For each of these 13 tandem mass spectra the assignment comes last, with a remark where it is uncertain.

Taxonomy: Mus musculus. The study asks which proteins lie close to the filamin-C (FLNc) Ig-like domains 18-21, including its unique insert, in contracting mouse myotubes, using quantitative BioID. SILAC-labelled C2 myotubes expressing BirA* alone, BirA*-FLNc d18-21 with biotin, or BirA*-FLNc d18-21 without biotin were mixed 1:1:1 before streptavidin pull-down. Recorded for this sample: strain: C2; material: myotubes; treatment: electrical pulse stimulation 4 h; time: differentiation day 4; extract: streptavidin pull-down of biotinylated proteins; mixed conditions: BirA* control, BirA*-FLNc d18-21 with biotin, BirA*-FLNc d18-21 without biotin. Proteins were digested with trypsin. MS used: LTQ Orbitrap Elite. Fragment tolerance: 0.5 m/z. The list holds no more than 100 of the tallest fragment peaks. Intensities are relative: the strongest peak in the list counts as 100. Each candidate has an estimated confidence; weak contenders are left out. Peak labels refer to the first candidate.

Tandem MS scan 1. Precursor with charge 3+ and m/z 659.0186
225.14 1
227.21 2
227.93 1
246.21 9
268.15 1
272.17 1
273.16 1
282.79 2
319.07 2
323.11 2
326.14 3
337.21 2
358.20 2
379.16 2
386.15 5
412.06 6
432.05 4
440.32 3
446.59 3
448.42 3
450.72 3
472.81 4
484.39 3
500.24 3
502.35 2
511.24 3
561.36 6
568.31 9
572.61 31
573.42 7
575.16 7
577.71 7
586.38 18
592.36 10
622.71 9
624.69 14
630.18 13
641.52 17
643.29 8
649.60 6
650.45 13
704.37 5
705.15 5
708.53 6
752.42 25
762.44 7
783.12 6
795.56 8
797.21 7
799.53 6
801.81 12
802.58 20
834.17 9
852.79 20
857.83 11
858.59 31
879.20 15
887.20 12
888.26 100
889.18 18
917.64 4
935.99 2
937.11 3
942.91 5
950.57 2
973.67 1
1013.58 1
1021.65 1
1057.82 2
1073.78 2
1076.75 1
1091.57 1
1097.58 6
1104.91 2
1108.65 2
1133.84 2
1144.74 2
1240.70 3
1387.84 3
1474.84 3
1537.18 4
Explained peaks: 502.35: y4; 572.61: y11 2+; 622.71: y12 2+ +V; 752.42: y14 2+ +EM; 801.81: y15 2+ +V; 852.79: y16 2+ +T; 888.26: y17 2+ +A; 592.36: y17 3+; 272.17: b3 +SIA; 472.81: b9 2+; 484.39: y4-H2O; 879.20: y17-H2O 2+; 704.37: a7; 630.18: y5 or y18 3+
Likeliest peptide: SIATVEMVIDGATGQLPHK(+8), probability 0.85; something else, probability 0.15
PTMs: a heavy SILAC label on K19
Calculated mass: 1974.0336 Da
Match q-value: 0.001

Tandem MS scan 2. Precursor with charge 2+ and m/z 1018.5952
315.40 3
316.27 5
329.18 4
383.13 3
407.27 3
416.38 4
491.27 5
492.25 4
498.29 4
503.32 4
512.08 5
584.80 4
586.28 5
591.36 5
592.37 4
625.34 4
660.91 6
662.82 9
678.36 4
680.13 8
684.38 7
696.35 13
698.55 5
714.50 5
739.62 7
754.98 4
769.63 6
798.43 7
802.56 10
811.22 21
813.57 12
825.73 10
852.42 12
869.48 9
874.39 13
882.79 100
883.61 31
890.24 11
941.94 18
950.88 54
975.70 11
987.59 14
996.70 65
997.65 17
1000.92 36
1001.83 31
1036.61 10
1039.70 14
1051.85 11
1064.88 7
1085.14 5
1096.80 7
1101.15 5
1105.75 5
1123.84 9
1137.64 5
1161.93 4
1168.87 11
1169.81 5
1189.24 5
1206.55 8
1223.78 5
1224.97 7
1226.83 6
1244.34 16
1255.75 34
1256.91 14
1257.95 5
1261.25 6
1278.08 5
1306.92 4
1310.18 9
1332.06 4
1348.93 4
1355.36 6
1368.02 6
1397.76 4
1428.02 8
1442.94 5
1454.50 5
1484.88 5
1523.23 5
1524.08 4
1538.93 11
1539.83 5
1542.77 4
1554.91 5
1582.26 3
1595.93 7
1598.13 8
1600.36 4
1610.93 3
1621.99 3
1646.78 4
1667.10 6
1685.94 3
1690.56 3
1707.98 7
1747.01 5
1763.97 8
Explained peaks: 329.18: y3 +SSK(+8); 416.38: y4 +S; 586.28: y6 +AV; 714.50: y7 +Q; 813.57: y8 +V; 1039.70: y10 +LI; 1168.87: y11 +E; 1255.75: y12 +S; 1538.93: y15 +PSV; 1595.93: y16 +G; 1667.10: y17 +A; 1763.97: y18 +P; 882.79: y18 2+; 950.88: y19 2+ +K(+8); 997.65: b10; 1223.78: b12 +LI; 811.22: b16 2+; 1707.98: b17 +S; 696.35: y7-H2O; 1747.01: y18-NH3; 1169.81: y11 isotope; 1256.91: y12 isotope; 1539.83: y15 isotope
Likeliest peptide: K(+8)K(+8)PAGPSVSELIVQAVSSSK(+8), probability 0.99
PTMs: a heavy SILAC label on K1, a heavy SILAC label on K2 and a heavy SILAC label on K20
Calculated mass: 2035.1740 Da
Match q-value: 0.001

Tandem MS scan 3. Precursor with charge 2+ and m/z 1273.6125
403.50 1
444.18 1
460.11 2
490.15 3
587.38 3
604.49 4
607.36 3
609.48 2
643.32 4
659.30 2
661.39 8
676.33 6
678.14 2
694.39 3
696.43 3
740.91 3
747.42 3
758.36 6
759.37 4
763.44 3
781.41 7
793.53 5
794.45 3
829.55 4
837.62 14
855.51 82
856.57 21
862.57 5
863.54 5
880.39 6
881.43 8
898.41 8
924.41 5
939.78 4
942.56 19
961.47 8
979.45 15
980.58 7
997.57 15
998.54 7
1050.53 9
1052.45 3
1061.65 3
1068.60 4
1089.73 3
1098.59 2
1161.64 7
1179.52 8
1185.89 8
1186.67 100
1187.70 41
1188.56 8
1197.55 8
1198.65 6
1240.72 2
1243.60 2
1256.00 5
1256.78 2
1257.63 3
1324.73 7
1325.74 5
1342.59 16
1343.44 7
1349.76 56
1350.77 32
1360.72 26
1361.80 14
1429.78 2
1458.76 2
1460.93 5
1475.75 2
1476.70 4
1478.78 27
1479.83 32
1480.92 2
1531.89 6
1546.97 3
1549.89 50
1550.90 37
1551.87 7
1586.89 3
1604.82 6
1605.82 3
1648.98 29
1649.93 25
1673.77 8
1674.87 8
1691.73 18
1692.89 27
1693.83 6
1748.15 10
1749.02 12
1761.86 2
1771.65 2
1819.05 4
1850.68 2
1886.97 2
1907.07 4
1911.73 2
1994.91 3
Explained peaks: 604.49: y6; 661.39: y7 +G; 758.36: y8 +P; 855.51: y9 +P; 942.56: y10 +S; 1089.73: y11 +F; 1186.67: y12 +P; 1349.76: y13 +Y; 1478.78: y14 +E; 1549.89: y15 +A; 1648.98: y16 +V; 1748.15: y17 +V; 1819.05: y18 +A; 1061.65: y21 2+ +ESS; 898.41: b9; 997.57: b10 +V; 1068.60: b11 +A; 1197.55: b12 +E; 1360.72: b13 +Y; 1604.82: b15 +PF; 1691.73: b16 +S; 587.38: y6-NH3; 837.62: y9-H2O; 1460.93: y14-H2O; 1531.89: y15-H2O; 781.41: b8-H2O; 880.39: b9-H2O; 979.45: b10-H2O; 1050.53: b11-H2O; 1179.52: b12-H2O; 1342.59: b13-H2O; 1586.89: b15-H2O; 1673.77: b16-H2O; 759.37: y8 isotope; 856.57: y9 isotope; 980.58: b10-H2O isotope; 998.54: b10 isotope; 1187.70: y12 isotope; 1198.65: b12 isotope; 1343.44: b13-H2O isotope; 1350.77: y13 isotope; 1361.80: b13 isotope; 1550.90: y15 isotope; 1605.82: b15 isotope; 1649.93: y16 isotope; 1674.87: b16-H2O isotope; 1749.02: y17 isotope
Likeliest peptide: SSYSESSAVVAEYPFSPPGPPGTPK(+8), probability 0.99
PTMs: a heavy SILAC label on K25
Calculated mass: 2545.2104 Da
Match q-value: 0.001

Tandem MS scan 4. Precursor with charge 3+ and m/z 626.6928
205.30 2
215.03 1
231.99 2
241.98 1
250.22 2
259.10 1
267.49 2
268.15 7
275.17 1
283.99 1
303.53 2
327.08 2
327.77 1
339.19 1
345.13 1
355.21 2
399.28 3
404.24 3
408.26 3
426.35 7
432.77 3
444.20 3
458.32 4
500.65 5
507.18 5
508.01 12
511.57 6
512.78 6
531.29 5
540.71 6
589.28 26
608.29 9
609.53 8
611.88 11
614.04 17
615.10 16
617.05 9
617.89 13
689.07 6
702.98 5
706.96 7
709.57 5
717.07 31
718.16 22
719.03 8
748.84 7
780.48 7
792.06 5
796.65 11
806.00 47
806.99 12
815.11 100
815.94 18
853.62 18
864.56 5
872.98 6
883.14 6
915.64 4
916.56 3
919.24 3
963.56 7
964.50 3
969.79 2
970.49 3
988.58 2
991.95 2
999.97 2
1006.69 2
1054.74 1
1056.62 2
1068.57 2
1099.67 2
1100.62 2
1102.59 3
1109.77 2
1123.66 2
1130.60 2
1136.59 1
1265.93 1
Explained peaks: 915.64: y8; 458.32: y8 2+; 508.01: y9 2+ +V; 815.11: y15 2+; 883.14: y16 2+ +K(+8); 589.28: y16 3+; 864.56: b8; 432.77: b8 2+; 963.56: b9 +V; 806.00: b15 2+; 853.62: b16-H2O 2+; 916.56: y8 isotope; 964.50: b9 isotope
Likeliest peptide: IK(+8)GEVDVDVPK(+8)LEGDLK(+8), probability 0.70; something else, probability 0.30

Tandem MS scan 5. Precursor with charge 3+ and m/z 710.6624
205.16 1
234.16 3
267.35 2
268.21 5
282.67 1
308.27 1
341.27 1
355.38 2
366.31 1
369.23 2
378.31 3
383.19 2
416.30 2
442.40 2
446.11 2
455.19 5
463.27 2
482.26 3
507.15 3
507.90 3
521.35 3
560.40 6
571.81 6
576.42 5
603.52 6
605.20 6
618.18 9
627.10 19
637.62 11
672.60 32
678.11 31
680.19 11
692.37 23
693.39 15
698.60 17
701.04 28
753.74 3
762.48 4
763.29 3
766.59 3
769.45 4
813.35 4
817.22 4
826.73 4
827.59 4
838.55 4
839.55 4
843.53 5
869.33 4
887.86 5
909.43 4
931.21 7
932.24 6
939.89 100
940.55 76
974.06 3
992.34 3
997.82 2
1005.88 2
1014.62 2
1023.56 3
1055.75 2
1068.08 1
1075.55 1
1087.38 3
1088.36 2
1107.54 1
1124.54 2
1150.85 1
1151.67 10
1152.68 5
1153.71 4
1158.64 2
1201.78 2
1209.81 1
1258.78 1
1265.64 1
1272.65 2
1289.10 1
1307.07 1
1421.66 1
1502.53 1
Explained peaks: 378.31: y3 +GK(+8)R(+10); 507.15: y4 +E; 355.38: y6 2+ +DS; 838.55: y7 +E; 909.43: y8 +A; 455.19: y8 2+; 1023.56: y9 +N; 605.20: y10 2+ +W; 698.60: y11 2+ +W; 762.48: y12 2+ +Q; 826.73: y13 2+ +E; 939.89: y15 2+ +PE; 627.10: y15 3+; 672.60: y16 3+ +K(+8); 1107.54: b8; 1421.66: b11 +NAE; 576.42: y5-H2O; 692.37: y6-NH3; 234.16: b2-H2O; 637.62: b10-H2O 2+
Likeliest peptide: DK(+8)PEEQWWNAEDSEGK(+8)R(+10), probability 0.99
PTMs: a heavy SILAC label on K2, a heavy SILAC label on K16 and a heavy SILAC label on R17
Calculated mass: 2128.9660 Da
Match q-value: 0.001

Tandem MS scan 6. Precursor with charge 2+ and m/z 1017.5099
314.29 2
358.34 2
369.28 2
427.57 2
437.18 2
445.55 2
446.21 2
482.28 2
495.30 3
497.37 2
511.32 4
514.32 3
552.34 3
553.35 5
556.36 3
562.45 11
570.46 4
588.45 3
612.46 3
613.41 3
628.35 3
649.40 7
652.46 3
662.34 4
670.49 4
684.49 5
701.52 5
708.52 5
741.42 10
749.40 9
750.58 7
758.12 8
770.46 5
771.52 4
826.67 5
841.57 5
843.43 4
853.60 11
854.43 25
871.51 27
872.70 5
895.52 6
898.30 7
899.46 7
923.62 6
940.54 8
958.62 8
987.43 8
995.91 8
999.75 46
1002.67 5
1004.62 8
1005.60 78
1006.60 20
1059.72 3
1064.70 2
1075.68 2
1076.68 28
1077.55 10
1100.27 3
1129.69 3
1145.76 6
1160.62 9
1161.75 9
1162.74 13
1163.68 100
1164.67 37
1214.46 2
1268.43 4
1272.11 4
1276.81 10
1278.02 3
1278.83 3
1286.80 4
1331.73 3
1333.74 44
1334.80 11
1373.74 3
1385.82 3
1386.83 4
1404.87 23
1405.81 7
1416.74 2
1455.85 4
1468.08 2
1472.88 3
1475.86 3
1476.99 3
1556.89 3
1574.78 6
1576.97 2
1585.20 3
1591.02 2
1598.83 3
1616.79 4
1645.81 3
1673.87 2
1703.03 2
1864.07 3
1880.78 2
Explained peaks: 562.45: y4; 649.40: y5 +S; 1005.60: y9; 1076.68: y10 +A; 1163.68: y11 +S; 1276.81: y12 +I; 1333.74: y13 +G; 1404.87: y14 +A; 1475.86: y15 +A; 895.52: y18 2+ +AEN; 701.52: b7; 871.51: b9 +GI; 958.62: b10 +S; 1385.82: b15; 1472.88: b16 +S; 1145.76: y11-H2O; 1386.83: y14-H2O; 612.46: b6-H2O; 613.41: b6-NH3; 684.49: b7-NH3; 741.42: b8-NH3; 853.60: b9-H2O; 854.43: b9-NH3; 940.54: b10-H2O; 1455.85: b16-NH3; 843.43: a9; 872.70: b9 isotope; 1006.60: y9 isotope; 1077.55: y10 isotope; 1164.67: y11 isotope; 1334.80: y13 isotope; 1405.81: y14 isotope; 1476.99: y15 isotope
Likeliest peptide: IMAENAAGISAPSATSPFYK(+8), probability 0.99
PTMs: a heavy SILAC label on K20
Calculated mass: 2033.0019 Da
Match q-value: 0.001

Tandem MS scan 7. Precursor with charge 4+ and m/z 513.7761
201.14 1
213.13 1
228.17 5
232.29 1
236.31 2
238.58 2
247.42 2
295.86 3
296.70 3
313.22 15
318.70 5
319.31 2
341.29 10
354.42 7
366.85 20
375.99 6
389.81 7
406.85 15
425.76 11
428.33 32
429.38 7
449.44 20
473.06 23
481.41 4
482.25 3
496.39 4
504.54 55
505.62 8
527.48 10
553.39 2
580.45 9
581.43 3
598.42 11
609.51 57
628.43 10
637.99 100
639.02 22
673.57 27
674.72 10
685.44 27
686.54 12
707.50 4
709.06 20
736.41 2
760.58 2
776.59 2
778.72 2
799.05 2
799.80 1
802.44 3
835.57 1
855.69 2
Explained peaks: 609.51: y11 2+; 406.85: y11 3+; 637.99: y12 2+ +G; 425.76: y12 3+; 449.44: y13 3+ +A; 709.06: y14 2+ +A; 473.06: y14 3+; 318.70: b6 2+; 389.81: b8 2+ +AA; 580.45: b12 2+; 428.33: y4-NH3; 673.57: y13 2+ or b14 2+; 429.38: y4-NH3 isotope
Likeliest peptide: VK(+8)GDLDAAGPNLEGDFK(+8)GPK(+8), probability 0.90
PTMs: a heavy SILAC label on K2, a heavy SILAC label on K17 and a heavy SILAC label on K20
Calculated mass: 2051.0750 Da
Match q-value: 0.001

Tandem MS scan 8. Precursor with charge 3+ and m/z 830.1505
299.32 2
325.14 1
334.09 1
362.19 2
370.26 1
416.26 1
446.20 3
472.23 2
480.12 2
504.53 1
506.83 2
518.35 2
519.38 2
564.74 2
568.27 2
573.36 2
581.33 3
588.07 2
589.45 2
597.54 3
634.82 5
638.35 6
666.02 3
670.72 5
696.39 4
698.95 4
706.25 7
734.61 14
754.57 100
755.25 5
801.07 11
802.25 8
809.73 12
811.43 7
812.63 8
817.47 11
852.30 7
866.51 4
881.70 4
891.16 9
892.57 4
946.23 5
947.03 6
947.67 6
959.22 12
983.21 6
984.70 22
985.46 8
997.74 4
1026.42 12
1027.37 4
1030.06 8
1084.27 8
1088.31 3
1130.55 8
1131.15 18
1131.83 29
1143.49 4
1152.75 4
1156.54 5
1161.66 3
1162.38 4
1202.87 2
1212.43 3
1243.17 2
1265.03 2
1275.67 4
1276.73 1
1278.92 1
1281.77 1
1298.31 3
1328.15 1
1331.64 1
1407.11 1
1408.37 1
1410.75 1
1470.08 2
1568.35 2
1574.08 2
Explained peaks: 519.38: y4; 1143.49: y11; 670.72: y13 2+ +PV; 706.25: y14 2+ +A; 734.61: y15 2+ +G; 947.03: y19 2+; 1026.42: y21 2+ +SA; 1131.15: y23 2+ +PI; 754.57: y23 3+; 801.07: b17 2+
Likeliest peptide: NLPISALVNVGAPVSPAQAGLPTR(+10)K(+8), probability 0.90
PTMs: a heavy SILAC label on R24 and a heavy SILAC label on K25
Calculated mass: 2487.4292 Da
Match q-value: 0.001

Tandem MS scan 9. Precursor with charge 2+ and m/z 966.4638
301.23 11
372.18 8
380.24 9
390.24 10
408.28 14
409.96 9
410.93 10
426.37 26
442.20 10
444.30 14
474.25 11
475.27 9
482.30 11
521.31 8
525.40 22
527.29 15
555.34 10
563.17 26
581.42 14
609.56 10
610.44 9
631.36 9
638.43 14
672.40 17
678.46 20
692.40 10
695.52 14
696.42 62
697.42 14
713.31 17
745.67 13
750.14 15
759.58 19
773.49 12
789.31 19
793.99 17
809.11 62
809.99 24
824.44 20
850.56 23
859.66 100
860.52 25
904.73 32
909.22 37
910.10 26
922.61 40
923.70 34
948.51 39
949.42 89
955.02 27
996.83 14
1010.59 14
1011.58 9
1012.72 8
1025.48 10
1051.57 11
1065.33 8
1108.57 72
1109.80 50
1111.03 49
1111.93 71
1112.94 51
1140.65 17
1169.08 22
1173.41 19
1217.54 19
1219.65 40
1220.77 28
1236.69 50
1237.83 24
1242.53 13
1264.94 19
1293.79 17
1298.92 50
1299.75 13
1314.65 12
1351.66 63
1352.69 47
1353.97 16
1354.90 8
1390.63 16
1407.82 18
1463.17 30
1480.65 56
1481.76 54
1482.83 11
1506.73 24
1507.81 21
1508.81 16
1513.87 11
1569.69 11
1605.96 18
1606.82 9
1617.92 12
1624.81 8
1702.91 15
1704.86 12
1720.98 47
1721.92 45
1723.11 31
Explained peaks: 426.37: y4; 525.40: y5 +V; 672.40: y6 +F; 759.58: y7 +S; 922.61: y8 +Y; 1051.57: y9 +E; 1108.57: y10 +G; 1236.69: y11 +Q; 1351.66: y12 +D; 1480.65: y13 +E; 809.11: y14 2+ +K(+8); 859.66: y15 2+ +T; 909.22: y16 2+ +V; 581.42: b5; 696.42: b6 +D; 824.44: b7 +Q; 1010.59: b9 +GE; 1407.82: b12 +YSF; 1506.73: b13 +V; 1605.96: b14 +V; 1720.98: b15 +D; 408.28: y4-H2O; 678.46: b6-H2O; 1242.53: b11-H2O; 1390.63: b12-NH3; 1702.91: b15-H2O; 697.42: b6 isotope; 1011.58: b9 isotope; 1237.83: y11 isotope; 1352.69: y12 isotope; 1481.76: y13 isotope; 1507.81: b13 isotope; 1606.82: b14 isotope; 1721.92: b15 isotope
Likeliest peptide: DVTK(+8)EDQGEYSFVVDGK(+8), probability 0.99
PTMs: a heavy SILAC label on K4 and a heavy SILAC label on K17
Calculated mass: 1930.9131 Da
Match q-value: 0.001

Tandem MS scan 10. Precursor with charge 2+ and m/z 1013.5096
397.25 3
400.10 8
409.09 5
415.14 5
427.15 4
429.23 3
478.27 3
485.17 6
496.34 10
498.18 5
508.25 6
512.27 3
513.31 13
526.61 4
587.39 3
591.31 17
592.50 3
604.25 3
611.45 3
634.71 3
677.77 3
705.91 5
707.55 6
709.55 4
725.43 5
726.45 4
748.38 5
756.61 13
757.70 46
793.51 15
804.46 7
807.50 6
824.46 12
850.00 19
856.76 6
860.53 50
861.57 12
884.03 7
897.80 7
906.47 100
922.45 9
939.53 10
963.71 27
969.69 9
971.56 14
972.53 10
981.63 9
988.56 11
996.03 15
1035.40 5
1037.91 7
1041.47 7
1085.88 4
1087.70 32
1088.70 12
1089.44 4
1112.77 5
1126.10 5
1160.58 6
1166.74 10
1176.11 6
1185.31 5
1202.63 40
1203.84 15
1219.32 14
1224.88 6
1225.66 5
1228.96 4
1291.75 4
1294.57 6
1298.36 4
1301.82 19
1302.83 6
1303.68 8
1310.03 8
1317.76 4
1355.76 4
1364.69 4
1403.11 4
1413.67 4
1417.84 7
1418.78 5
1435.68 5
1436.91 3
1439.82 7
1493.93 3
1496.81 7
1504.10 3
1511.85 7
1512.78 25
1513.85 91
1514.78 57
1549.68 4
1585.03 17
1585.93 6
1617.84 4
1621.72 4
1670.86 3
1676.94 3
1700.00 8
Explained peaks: 591.31: y4; 860.53: y7 +GPD; 988.56: y8 +Q; 1087.70: y9 +V; 1202.63: y10 +D; 1301.82: y11 +V; 1513.85: y13 +PD; 757.70: y13 2+; 1585.03: y14 +A; 850.00: y15 2+ +N; 906.47: y16 2+ +I; 513.31: b5; 725.43: b7 +PD; 824.46: b8 +V; 939.53: b9 +D; 1166.74: b11 +VQ; 1435.68: b14 +GPD; 1621.72: b15 +W; 971.56: y8-NH3; 1496.81: y13-NH3; 496.34: b5-NH3; 707.55: b7-H2O; 807.50: b8-NH3; 922.45: b9-NH3; 1303.68: b13-NH3; 861.57: y7 isotope; 972.53: y8-NH3 isotope; 1088.70: y9 isotope; 1514.78: y13 isotope; 1585.93: y14 isotope
Likeliest peptide: VDINAPDVDVQGPDWHLK(+8), probability 0.99
PTMs: a heavy SILAC label on K18
Calculated mass: 2025.0047 Da
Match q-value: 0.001

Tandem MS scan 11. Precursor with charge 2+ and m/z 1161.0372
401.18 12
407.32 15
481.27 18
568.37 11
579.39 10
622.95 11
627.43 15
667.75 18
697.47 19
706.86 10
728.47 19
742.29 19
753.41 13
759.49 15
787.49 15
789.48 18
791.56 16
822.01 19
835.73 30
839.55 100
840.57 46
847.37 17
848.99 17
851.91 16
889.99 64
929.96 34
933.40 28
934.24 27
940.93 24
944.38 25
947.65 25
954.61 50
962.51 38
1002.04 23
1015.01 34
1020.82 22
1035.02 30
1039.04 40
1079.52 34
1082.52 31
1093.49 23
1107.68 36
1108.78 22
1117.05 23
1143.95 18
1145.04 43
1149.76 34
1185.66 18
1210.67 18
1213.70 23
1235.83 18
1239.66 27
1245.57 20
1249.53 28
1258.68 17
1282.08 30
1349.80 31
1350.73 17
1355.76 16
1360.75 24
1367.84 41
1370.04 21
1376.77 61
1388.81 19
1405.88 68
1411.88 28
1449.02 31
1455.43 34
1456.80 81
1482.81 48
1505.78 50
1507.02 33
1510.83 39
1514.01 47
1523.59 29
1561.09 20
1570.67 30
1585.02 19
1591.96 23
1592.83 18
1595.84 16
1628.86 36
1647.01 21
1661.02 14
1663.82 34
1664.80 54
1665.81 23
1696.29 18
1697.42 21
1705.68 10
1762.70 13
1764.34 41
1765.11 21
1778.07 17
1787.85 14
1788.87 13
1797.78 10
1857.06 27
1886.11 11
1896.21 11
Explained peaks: 627.43: y5; 839.55: y7 +PD; 954.61: y8 +D; 1082.52: y9 +Q; 1213.70: y10 +M; 1376.77: y11 +Y; 1505.78: y12 +E; 753.41: y12 2+; 1663.82: y14 +GT; 1239.66: b11; 1367.84: b12 +Q; 1482.81: b13 +D; 697.47: b7-H2O; 1349.80: b12-H2O; 840.57: y7 isotope
Likeliest peptide: ILAQMTGTEYMQDPDEEALR(+10), probability 0.99
PTMs: a heavy SILAC label on R20
Calculated mass: 2320.0591 Da
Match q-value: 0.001

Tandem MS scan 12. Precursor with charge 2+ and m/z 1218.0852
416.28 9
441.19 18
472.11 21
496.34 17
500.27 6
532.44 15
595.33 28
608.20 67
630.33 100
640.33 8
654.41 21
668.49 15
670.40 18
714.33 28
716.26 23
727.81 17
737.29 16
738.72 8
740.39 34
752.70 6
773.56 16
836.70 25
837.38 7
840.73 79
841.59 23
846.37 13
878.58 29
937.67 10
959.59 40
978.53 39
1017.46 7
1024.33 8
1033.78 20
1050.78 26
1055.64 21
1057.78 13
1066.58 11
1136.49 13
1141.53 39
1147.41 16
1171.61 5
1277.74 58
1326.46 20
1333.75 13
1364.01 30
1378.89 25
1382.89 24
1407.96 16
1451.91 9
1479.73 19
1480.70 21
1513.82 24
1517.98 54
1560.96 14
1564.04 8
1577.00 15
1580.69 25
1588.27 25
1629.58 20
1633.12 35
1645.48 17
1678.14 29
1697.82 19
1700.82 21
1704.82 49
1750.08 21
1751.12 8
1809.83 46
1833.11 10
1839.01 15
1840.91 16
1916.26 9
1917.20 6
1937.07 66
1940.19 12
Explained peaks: 500.27: y4; 670.40: y6 +AV; 840.73: y8 +VA; 1141.53: y11 +STI; 1517.98: y14 +DNF; 1633.12: y15 +D; 1916.26: y18 +VLA; 1024.33: y19 2+ +M; 1033.78: b10; 1277.74: b12-NH3; 841.59: y8 isotope; 1917.20: y18 isotope
Likeliest peptide: TASEMVLADDNFSTIVAAVEEGR(+10), probability 0.65; something else, probability 0.35

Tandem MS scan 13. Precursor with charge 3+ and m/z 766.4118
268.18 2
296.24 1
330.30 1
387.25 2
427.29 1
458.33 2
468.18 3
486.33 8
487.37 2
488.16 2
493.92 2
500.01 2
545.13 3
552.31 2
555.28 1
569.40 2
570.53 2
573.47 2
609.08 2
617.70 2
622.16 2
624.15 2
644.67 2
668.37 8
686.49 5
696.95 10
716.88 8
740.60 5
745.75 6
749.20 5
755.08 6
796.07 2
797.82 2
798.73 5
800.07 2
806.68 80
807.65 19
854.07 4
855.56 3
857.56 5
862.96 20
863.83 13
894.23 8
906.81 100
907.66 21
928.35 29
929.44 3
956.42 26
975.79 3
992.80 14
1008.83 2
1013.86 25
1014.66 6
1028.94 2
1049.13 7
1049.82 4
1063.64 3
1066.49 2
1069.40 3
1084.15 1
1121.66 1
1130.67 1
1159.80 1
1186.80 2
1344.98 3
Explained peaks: 806.68: y15 2+; 862.96: y16 2+ +I; 906.81: y17 2+ +S; 956.42: y18 2+ +V; 1013.86: y19 2+ +D; 387.25: b4; 486.33: b5 +V; 686.49: b7 +SI; 855.56: y8-H2O; 854.07: y16-H2O 2+; 468.18: b5-H2O; 668.37: b7-H2O; 487.37: b5 isotope
Likeliest peptide: GDVDVSIPNIEGDLK(+8)GPSLDIK(+8), probability 0.90
PTMs: a heavy SILAC label on K15 and a heavy SILAC label on K22
Calculated mass: 2296.2133 Da
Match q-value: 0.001